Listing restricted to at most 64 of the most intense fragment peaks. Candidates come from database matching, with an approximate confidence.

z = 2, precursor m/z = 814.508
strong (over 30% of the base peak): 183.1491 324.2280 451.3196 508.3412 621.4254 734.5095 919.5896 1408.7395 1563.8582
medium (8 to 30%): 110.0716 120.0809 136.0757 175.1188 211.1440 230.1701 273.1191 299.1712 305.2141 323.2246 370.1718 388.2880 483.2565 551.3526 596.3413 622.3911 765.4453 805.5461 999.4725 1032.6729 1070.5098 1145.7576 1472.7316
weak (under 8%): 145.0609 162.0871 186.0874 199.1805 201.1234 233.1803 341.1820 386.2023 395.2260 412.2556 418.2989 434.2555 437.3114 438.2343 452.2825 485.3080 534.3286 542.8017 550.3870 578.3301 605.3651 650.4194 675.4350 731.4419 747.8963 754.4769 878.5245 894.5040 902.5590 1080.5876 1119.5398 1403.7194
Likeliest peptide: SGQPILLNALIGK(tmtpro)
Match probability: 0.99
Calculated monoisotopic mass: 1626.9993 Da | Share of listed intensity explained: 62% | Cleavages seen: 11 of 12 | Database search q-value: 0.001 | Protein's organism: Python bivittatus | Residues whose order the peaks leave open: S1-G2
Ion assignments: 451.3196 [y1+] | 508.3412 [y2+] | 621.4254 [y3+] | 734.5095 [y4+] | 805.5461 [y5+] | 919.5896 [y6+] | 1032.6729 [y7+] | 1145.7576 [y8+] | 145.0609 [b2+] | 273.1191 [b3+] | 370.1718 [b4+] | 483.2565 [b5+] | 596.3413 [b6+] | 894.5040 [b9+] | 902.5590 [y6-NH3+] | 578.3301 [b6-H2O+] | 183.1491 [int(PI-CO)] | 186.0874 [int(GQ)] | 211.1440 [int(PI)] | 299.1712 [int(LNA)] | 324.2280 [int(PIL)] | 412.2556 [int(LLNA)] | 437.3114 [int(PILL)] | 551.3526 [int(PILLN)] | 622.3911 [int(PILLNA)] | 305.2141 [whole tag]

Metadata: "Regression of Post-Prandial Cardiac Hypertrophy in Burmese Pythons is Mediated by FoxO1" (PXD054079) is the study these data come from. Organism(s): Python bivittatus. The study asks how post-prandial cardiac hypertrophy in Burmese pythons regresses during fasting after a meal. Python ventricular tissue from several feeding timepoints (2 pythons per timepoint, 2 preparations per ventricle) was profiled by TMT-based proteomics alongside transcriptomics, and FoxO1 function was tested in cultured cardiomyocytes treated with post-fed python plasma. Conditions of this sample: material: heart ventricle tissue; mixed: pooled feeding timepoints (TMT multiplex). Protease for the digest: trypsin. For these measurements the instrument was Q Exactive HF-X. The software merged each recognised isotope cluster into one peak at charge 1.